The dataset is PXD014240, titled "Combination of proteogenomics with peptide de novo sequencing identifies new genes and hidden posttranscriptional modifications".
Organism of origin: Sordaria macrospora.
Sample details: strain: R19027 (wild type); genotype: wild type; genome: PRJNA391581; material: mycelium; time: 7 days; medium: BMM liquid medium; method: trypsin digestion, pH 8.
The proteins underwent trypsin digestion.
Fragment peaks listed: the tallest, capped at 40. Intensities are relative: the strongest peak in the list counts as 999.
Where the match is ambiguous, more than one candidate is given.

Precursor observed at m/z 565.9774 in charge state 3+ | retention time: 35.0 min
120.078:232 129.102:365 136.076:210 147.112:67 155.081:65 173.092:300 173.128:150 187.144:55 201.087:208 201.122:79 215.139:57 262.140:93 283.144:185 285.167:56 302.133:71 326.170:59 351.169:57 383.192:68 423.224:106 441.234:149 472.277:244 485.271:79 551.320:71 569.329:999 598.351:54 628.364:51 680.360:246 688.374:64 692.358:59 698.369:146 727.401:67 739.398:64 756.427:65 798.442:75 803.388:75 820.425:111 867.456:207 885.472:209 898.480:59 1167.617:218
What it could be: {"AETVKPTASIEPPLDK": "high, 99%"}
PTMs: none | Elemental formula: C75H126N18O26 | Precursor mass error: +0.8 ppm | Share of listed intensity explained: 76% | Backbone bonds with an ion: 11 of 15 | Source protein: Guanylate kinase-like domain-containing protein (SMACR_02140, A0A8S8ZYM6) | Taxon: Sordaria macrospora | Neutral mass: 1694.910 Da
Ion assignments:
120.078 232 ?
129.102 365 y1-H2O
136.076 210 ?
147.112 67 y1
155.081 65 ?
173.092 300 a2
173.128 150 int TV-CO
187.144 55 ?
201.087 208 b2
201.122 79 int TV
215.139 57 ?
262.140 93 y2
283.144 185 ?
285.167 56 y5++
302.133 71 b3
326.170 59 int PLD
351.169 57 ?
383.192 68 b4-H2O
423.224 106 int PPLD
441.234 149 y8-NH3++
472.277 244 y4
485.271 79 y9++
551.320 71 y5-H2O
569.329 999 y5
598.351 54 ?
628.364 51 ?
680.360 246 y6-H2O
688.374 64 ?
692.358 59 ?
698.369 146 y6
727.401 67 b7
739.398 64 ?
756.427 65 ?
798.442 75 b8
803.388 75 ?
820.425 111 ?
867.456 207 b9-H2O
885.472 209 b9
898.480 59 y8
1167.617 218 y11